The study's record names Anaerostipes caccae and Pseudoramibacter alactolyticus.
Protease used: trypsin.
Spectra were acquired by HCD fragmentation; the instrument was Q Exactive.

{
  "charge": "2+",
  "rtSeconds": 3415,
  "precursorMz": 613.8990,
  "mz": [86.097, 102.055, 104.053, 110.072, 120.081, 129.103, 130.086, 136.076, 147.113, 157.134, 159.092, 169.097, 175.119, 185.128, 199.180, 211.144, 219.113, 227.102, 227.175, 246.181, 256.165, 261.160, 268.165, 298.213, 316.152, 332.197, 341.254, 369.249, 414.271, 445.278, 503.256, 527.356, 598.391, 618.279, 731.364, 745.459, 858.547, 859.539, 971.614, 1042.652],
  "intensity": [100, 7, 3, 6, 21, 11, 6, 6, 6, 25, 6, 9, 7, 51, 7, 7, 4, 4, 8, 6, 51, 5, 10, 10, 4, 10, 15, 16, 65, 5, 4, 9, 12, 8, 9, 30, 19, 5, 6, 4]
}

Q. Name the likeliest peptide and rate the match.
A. LAALLFAIPAVK 0.99

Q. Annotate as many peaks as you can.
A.
L/I immonium: 86.097
y4: 414.271
b2: 185.128
b3: 256.165
y7: 745.459
a2: 157.134
F immonium: 120.081
y8: 858.547
b4: 369.249
a4: 341.254
y6: 598.391
y1-H2O: 129.103
LFA internal: 332.197
PAV internal: 268.165
ALL internal: 298.213
PA internal: 169.097
y5: 527.356
LL internal: 227.175
IP internal: 211.144
LL-CO internal: 199.180
y1: 147.113
y2: 246.181
y1-NH3: 130.086
ALLF internal: 445.278
LF internal: 261.160
FA internal: 219.113

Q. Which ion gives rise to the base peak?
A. m/z 86.097 represents L/I immonium, namely the immonium ion of leucine or isoleucine.

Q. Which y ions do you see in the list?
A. y1, y2, y4, y5, y6, y7 and y8.

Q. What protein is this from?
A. Chorismate synthase (aroC, E6ME64, Pseudoramibacter alactolyticus), residues 237 to 248.